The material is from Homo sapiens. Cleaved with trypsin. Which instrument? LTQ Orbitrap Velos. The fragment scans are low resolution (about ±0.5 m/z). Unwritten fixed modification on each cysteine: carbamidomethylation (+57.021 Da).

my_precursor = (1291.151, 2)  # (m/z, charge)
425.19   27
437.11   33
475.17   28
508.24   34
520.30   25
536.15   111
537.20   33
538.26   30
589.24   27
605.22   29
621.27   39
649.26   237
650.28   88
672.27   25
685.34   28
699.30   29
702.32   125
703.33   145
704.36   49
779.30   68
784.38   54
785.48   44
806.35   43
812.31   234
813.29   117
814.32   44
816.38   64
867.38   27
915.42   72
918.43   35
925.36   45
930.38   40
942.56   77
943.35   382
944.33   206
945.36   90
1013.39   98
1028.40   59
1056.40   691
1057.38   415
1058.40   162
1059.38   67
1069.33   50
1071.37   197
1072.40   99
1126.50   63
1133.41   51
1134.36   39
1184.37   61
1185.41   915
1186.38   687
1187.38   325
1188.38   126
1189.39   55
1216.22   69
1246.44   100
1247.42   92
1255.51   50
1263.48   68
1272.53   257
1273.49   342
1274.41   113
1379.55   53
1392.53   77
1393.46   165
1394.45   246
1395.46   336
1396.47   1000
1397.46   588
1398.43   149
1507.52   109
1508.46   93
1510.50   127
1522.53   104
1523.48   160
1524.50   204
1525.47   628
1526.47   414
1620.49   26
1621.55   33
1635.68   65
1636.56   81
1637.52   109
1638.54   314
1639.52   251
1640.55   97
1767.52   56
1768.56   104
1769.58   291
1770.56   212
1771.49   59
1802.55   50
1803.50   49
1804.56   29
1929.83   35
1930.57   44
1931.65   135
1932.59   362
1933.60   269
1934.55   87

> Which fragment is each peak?
  520.30 y4
  779.30 y6 +CV
  1071.37 y8 +EY
  1396.47 y11 +PID
  1525.47 y12 +E
  1638.54 y13 +I
  1769.58 y14 +M
  1932.59 y15 +Y
  437.11 b4
  536.15 b5 +V
  649.26 b6 +I
  812.31 b7 +Y
  943.35 b8 +M
  1056.40 b9 +I
  1185.41 b10 +E
  1395.46 b12 +PI
  1510.50 b13 +D
  1802.55 b15 +EY
  1379.55 y11-NH3
  1507.52 y12-H2O
  1620.49 y13-H2O
  508.24 a5
  621.27 a6
  784.38 a7
  915.42 a8
  1028.40 a9
  537.20 b5 isotope
  813.29 b7 isotope
  944.33 b8 isotope
  1057.38 b9 isotope
  1072.40 y8 isotope
  1397.46 y11 isotope
  1508.46 y12-H2O isotope
  1526.47 y12 isotope
  1770.56 y14 isotope
  1803.50 b15 isotope
  1933.60 y15 isotope

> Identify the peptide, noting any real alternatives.
HGLEVIYMIEPIDEYCVQQLK[Label:2H(4)] [0.99]

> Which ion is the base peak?
m/z 1396.47 = y11; the last 11 residues (PIDEYCVQQLK), charge 1+.

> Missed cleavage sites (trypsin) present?
None were missed.

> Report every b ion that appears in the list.
b4, b5, b6, b7, b8, b9, b10, b12, b13 and b15.

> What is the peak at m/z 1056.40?
The peak at m/z 1056.40 is assigned to b9, which represents the first 9 residues (HGLEVIYMI), charge 1+.